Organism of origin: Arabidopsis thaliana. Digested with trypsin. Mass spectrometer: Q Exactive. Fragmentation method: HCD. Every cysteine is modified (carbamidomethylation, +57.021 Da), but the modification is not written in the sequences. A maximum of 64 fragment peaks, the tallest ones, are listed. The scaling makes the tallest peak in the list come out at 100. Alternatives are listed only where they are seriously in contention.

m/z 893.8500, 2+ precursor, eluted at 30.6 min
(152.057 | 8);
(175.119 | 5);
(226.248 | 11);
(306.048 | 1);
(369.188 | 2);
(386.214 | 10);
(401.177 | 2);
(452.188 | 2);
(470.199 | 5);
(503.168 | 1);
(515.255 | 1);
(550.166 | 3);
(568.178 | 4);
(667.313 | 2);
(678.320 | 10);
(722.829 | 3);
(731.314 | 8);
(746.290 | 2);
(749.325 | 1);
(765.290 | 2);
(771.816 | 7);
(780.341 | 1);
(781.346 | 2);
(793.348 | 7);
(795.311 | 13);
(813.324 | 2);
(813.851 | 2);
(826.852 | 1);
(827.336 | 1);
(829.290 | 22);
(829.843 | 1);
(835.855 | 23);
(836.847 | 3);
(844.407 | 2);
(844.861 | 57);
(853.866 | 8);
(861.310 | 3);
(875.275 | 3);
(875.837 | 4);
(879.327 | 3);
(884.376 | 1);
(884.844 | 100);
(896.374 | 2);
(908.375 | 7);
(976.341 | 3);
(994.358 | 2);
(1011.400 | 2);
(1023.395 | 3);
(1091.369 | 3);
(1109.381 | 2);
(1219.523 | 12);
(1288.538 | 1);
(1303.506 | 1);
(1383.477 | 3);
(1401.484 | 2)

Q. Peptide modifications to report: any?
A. Yes, as follows: phosphorylation on S4.

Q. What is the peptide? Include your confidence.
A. EDRS(ph)PVDDDYEPNR, 0.99

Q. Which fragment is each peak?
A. parent-18(2+) (884.844), parent-98(2+) (844.861), y10 (1219.523), y3 (386.214), y5 (678.320), y7 (908.375), y6 (793.348), y12(2+) (771.816), y1 (175.119), b4-98 (470.199), b4 (568.178), y8 (1023.395), b4-18 (550.166), b11-18 (1383.477), b7-18 (861.310), y12-98(2+) (722.829), b8-18 (976.341), b7 (879.327), b9-18 (1091.369), y3-17 (369.188), b11 (1401.484), b9 (1109.381), b8-98 (896.374), b7-98 (781.346), b3 (401.177), b9-98 (1011.400), b6-18 (746.290), b8 (994.358), y11-98 (1288.538), b11-98 (1303.506), y13-98(2+) (780.341), y4 (515.255)

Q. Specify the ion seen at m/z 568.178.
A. m/z 568.178 is b4: the first 4 residues (EDRS), charge 1+.

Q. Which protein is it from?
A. Serine/arginine-rich splicing factor RS2Z33 (RS2Z33, Q8VYA5), residues 268 to 281 (not unique: other genes encoding it, 2).